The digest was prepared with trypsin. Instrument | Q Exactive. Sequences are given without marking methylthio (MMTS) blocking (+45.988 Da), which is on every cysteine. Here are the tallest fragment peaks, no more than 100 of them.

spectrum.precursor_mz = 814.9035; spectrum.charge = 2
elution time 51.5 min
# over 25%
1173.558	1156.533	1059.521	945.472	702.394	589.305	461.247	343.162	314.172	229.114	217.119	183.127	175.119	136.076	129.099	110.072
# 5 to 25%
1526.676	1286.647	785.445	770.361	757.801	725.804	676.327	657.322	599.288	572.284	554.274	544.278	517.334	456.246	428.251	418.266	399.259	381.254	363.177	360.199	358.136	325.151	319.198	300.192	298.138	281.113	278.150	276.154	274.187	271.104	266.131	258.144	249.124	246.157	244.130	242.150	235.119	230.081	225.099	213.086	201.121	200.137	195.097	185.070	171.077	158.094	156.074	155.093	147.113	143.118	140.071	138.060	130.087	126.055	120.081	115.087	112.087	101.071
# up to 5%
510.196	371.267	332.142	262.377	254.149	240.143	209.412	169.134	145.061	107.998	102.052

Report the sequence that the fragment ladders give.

Converting the precursor at m/z 814.9035 (2+) to neutral mass gives 1627.792 Da.

Take water plus a proton (19.018) as the start and read the y series from the C-terminus:
y1 175.119: +156.101 = R
y2 246.157: +71.038 = A
y3 360.199: +114.042 = N
y4 461.247: +101.048 = T
y5 589.305: +128.058 = Q
y6 702.394: +113.089 = L/I
y8 945.472: +243.078 = a gap (could be D + Q, or E + N, in either order)
y9 1059.521: +114.049 = N
y10 1173.558: +114.037 = N
y11 1286.647: +113.089 = L/I
From the end of the y ladder to the whole peptide (MH+): 342.15 = an unresolved gap

b ladder (N-terminus first), start = proton (1.007):
b ion 343.162: +342.155 = an unresolved gap
b ion 456.246: +113.084 = L/I

The steps fix (342.155 Da)LNN(243.078 Da)LQTNAR, where a mass stands for residues that they leave open. L = Leu or Ile.

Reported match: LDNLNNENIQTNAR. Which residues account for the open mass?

342.155 Da is LDN, whose residues add up to 342.154.
243.078 Da is EN, whose residues add up to 243.086.
The peptide's calculated mass is 1627.791 Da.

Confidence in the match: 99%
Ion assignments: 175.12 is y1 +R, 246.16 is y2 +A, 360.20 is y3 +N, 461.25 is y4 +T, 589.31 is y5 +Q, 702.39 is y6 +I, 945.47 is y8 +EN, 1059.52 is y9 +N, 1173.56 is y10 +N, 1286.65 is y11 +L, 343.16 is b3 +LDN, 456.25 is b4 +L, 158.09 is y1-NH3, 572.28 is y5-NH3, 1156.53 is y10-NH3, 325.15 is b3-H2O, 201.12 is a2, 428.25 is a4, 242.15 is int(IQ), 358.14 is int(NNE), 101.07 is Q immonium, 112.09 is R-NH3 immonium